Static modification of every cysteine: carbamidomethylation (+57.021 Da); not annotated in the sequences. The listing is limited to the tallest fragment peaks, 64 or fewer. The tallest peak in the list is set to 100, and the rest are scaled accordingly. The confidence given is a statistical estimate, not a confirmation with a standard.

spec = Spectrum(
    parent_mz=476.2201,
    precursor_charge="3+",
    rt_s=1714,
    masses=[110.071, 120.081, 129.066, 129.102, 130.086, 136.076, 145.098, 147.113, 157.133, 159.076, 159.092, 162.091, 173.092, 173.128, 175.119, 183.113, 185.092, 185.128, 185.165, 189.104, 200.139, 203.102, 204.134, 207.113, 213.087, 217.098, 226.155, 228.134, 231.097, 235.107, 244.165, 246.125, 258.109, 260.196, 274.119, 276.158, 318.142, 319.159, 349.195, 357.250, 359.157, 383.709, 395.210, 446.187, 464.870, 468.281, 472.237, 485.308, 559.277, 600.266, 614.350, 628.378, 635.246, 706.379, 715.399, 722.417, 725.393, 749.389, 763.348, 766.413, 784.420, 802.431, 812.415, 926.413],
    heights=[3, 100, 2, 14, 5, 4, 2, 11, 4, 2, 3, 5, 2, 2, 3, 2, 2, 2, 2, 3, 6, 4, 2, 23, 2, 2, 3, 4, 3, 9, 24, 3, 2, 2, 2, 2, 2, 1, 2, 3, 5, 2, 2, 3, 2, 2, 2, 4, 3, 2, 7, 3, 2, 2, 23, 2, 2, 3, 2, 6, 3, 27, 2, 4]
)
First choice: NLSWYKDDEEK
Probability: 0.90
Monoisotopic mass: 1425.6412 Da
Precursor error: -1.9 ppm
Share of listed intensity explained: 16%
Cleavages seen: 7 of 10
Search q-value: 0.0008
Measured neutral mass: 1425.638 Da
Stretches of unproven order: N1-L2, S3-W4
Assignments:
129.102 → y1-H2O+
130.086 → y1-NH3+
136.076 → immonium Y
147.113 → y1+
159.092 → immonium W
200.139 → a2+
203.102 → y3++
228.134 → b2+
276.158 → y2+
600.266 → y9++
635.246 → y5+
763.348 → y6+
926.413 → y7+

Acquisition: Organisms in this study: Homo sapiens and Mus musculus. Conditions of this sample: strain: C57BL/6; material: cerebellum; genotype: Sacs knockout; extract: whole tissue lysate (8 M urea); method: Orbitrap Exploris 480. Proteins were cut into peptides with trypsin. Frag. method: HCD.